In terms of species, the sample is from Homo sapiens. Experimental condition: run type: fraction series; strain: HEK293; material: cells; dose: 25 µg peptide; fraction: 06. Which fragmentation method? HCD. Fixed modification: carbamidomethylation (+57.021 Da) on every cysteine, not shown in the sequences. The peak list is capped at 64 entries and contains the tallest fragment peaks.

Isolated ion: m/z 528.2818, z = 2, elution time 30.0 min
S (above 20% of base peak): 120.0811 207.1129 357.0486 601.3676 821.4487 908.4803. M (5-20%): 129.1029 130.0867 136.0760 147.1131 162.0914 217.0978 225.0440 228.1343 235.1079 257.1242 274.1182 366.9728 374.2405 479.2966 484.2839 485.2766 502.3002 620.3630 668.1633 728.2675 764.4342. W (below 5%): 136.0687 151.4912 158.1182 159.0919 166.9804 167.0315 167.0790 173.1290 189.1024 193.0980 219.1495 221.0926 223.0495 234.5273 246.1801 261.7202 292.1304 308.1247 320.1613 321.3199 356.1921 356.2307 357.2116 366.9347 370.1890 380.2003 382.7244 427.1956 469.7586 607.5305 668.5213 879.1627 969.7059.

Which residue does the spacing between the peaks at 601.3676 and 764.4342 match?
Subtraction gives 163.0666, which matches the residue mass of tyrosine (Y) (163.0633).

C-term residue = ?
Residue: lysine (K).

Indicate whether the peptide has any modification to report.
No, nothing to report.

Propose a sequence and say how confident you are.
FSGYVQQVK, high, 99%

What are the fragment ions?
y1 +K = 147.1131, y2 +V = 246.1801, y3 +Q = 374.2405, y4 +Q = 502.3002, y5 +V = 601.3676, y6 +Y = 764.4342, y6²⁺ = 382.7244, y7 +G = 821.4487, y8 +S = 908.4803, b2 +FS = 235.1079, b3 +G = 292.1304, y1-H2O = 129.1029, y1-NH3 = 130.0867, y3-H2O = 356.2307, y3-NH3 = 357.2116, y4-NH3 = 485.2766, b2-H2O = 217.0978, b3-H2O = 274.1182, a2 = 207.1129, GY-CO internal = 193.0980, GY internal = 221.0926, VQ internal = 228.1343, QQ internal = 257.1242, SGY internal = 308.1247, GYV internal = 320.1613, VQQ internal = 356.1921, imm(F) = 120.0811, imm(Y) = 136.0760

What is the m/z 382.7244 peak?
m/z 382.7244 is due to y6²⁺, that is, the last 6 residues (YVQQVK), charge 2+.

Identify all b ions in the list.
b2 and b3.